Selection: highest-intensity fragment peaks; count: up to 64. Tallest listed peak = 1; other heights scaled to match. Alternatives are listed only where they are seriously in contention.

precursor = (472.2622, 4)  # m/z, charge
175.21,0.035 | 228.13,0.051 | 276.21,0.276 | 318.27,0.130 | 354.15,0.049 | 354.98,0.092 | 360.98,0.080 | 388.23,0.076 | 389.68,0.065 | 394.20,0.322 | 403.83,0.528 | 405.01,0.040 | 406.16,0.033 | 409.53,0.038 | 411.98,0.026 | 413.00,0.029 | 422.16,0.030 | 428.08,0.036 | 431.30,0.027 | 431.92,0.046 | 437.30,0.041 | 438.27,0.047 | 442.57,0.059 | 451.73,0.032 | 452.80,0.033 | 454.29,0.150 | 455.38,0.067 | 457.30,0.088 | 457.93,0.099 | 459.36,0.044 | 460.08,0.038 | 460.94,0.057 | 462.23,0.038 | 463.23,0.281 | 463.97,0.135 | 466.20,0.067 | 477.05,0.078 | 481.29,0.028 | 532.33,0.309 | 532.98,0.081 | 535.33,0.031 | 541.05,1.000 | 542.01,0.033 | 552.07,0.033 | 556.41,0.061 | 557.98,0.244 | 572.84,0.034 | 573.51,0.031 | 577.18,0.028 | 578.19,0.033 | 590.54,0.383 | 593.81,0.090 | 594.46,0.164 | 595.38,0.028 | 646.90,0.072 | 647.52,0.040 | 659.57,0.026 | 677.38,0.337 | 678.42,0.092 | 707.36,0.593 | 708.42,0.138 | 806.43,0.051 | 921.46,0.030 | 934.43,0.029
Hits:
  (+42.01)-SHTILLVQPNPRPDTR (prob. 0.99)
PTMs: acetylation on the N-terminus; Chemical formula: C82H136N26O25; Monoisotopic mass: 1885.0170 Da; Explained intensity: 56%; Bonds covered: 8 of 15; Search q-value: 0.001; Source protein: Enhancer of rudimentary homolog (A0A8W8I7Y7); Position in protein: 2-17; Stretches of unproven order: S1-I4, P9-N10, P11-D14
Fragment matches:
- y(1), 175.21
- y(2), 276.21
- y(8)³⁺, 318.27
- y(9)³⁺, 360.98
- y(10)³⁺, 394.20
- b(7)²⁺, 403.83
- b(4)-H2O, 463.23
- b(4), 481.29
- y(9)²⁺, 541.05
- b(10)²⁺, 573.51
- y(10)²⁺, 590.54
- b(5), 594.46
- b(5) isotope, 595.38
- y(11)²⁺, 646.90
- b(6), 707.36
- b(6) isotope, 708.42
- b(7), 806.43

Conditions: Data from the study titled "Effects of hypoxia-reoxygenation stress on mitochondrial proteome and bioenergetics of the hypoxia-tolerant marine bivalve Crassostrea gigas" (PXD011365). Organism: Magallana gigas. The sample: material: gill mitochondria. Peptides were generated by digestion with trypsin. Note that fragmentation was by CID. Expect fragment mass errors of up to 0.5 m/z.